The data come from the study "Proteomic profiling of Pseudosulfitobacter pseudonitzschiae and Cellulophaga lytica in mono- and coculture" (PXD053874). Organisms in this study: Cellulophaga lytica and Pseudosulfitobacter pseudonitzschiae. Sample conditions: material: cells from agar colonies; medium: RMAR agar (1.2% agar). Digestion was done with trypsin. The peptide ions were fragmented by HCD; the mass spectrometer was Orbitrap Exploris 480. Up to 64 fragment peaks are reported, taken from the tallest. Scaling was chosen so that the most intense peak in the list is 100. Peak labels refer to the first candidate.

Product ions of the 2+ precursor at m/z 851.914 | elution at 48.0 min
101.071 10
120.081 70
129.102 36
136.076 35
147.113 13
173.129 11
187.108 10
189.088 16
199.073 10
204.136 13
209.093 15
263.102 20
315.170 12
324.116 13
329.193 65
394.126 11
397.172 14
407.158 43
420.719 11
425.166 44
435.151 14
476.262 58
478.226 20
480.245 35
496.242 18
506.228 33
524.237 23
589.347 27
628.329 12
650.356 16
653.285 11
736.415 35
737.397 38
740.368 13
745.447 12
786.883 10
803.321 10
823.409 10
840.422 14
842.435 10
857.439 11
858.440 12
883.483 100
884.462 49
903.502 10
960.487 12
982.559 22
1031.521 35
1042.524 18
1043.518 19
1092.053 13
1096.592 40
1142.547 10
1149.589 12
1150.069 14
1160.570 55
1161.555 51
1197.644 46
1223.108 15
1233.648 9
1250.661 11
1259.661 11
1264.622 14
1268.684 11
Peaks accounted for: y3 +PGR (329.193), y4 +F (476.262), y5 +I (589.347), y6 +F (736.415), y7 +F (883.483), y8 +V (982.559), y9 +N (1096.592), y10 +T (1197.644), y11 +A (1268.684), b4 (435.151), y11-H2O (1250.661), b8-NH3 (803.321), a4 (407.158), imm. F (120.081)
First choice: FGDDATNVFFIFPGR
P(correct): 0.98
Mods: none; Chemical formula: C81H111N19O22; Bonds covered: 9 of 14; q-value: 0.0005; Organism: Cellulophaga lytica; Termini: one end was not made by the enzyme; Order not shown by the fragments: F1-D4, P13-R15
Probable second peptide in the scan: EPDTVEFFSGIFEGK, 2+, precursor 851.40. Ions: y1 (147.113), y2 (204.136), y4 (480.245), y6 (650.356), y9 (1031.521), y10 (1160.570)